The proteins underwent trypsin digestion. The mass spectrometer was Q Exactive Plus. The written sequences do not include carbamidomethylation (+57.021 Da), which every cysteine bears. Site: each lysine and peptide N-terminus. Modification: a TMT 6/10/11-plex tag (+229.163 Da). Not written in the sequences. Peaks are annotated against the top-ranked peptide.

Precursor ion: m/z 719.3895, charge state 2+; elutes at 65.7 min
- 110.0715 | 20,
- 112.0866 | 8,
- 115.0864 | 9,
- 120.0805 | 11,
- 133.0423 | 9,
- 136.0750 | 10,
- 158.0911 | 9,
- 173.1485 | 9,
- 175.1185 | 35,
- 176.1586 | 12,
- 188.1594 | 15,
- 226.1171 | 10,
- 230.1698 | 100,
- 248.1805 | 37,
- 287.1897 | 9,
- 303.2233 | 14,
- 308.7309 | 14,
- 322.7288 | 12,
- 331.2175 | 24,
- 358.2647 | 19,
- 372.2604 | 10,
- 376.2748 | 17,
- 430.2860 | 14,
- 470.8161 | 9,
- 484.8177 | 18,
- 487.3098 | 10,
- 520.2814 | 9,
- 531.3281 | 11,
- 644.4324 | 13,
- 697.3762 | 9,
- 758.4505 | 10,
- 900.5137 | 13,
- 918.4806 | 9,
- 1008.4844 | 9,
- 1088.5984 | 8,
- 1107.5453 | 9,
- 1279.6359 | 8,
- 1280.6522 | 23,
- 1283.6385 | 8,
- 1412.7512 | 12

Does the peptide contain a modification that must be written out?
No, there is none to report.

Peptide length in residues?
Length: 10 residues.

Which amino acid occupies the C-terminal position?
Arginine, R.

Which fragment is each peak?
175.1185 y1 +R, 520.2814 y4 +PFT, 1008.4844 y8, 1107.5453 y9 +V, 331.2175 b1 +T, 430.2860 b2 +V, 531.3281 b3 +T, 758.4505 b5 +IN, 918.4806 b6 +C, 158.0911 y1-NH3, 303.2233 a1, 112.0866 Imm-R-NH3, 120.0805 Imm-F, 133.0423 Imm-C(cam), 230.1698 intact tag

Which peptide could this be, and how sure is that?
{"TVTINCPFTR": "almost certain"}

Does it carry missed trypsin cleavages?
There are none.